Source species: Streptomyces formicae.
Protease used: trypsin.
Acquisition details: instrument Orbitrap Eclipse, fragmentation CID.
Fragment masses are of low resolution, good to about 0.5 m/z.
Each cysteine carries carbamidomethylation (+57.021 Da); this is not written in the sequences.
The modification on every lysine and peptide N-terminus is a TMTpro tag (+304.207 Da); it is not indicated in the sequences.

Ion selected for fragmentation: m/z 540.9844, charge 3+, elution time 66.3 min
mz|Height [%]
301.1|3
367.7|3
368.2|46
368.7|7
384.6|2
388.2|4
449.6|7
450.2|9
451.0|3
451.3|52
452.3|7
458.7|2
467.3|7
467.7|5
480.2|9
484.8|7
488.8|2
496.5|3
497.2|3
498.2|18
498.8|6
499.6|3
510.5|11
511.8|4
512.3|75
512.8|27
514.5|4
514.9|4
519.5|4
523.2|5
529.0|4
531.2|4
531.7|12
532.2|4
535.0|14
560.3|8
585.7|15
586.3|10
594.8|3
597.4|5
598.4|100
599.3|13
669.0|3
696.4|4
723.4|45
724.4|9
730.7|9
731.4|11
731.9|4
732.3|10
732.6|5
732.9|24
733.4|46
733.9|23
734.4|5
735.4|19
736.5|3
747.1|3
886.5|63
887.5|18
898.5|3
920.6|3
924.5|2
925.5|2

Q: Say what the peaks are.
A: 451.3 (y1 +K) | 598.4 (y2 +F) | 735.4 (y3 +H) | 368.2 (y3^2) | 898.5 (y4 +Y) | 450.2 (y4^2) | 531.7 (y5^2 +Y) | 560.3 (b3 +AAL) | 723.4 (b4 +Y) | 886.5 (b5 +Y) | 512.3 (b6^2 +H) | 585.7 (b7^2 +F) | 535.0 (precursor-H2O^3) | 452.3 (y1 M+1) | 599.3 (y2 M+1) | 724.4 (b4 M+1) | 736.5 (y3 M+1) | 887.5 (b5 M+1)

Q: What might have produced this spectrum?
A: AALYYHFK
Estimated probability: 0.99
Next best: none close

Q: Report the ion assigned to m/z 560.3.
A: Ion b3 is the peak at m/z 560.3: the first 3 residues (AAL), charge 1+.

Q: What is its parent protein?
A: Transcriptional regulator, TetR family (KY5_4496c, A0A291QDF3), residues 46 to 53 (shared; other genes: 1).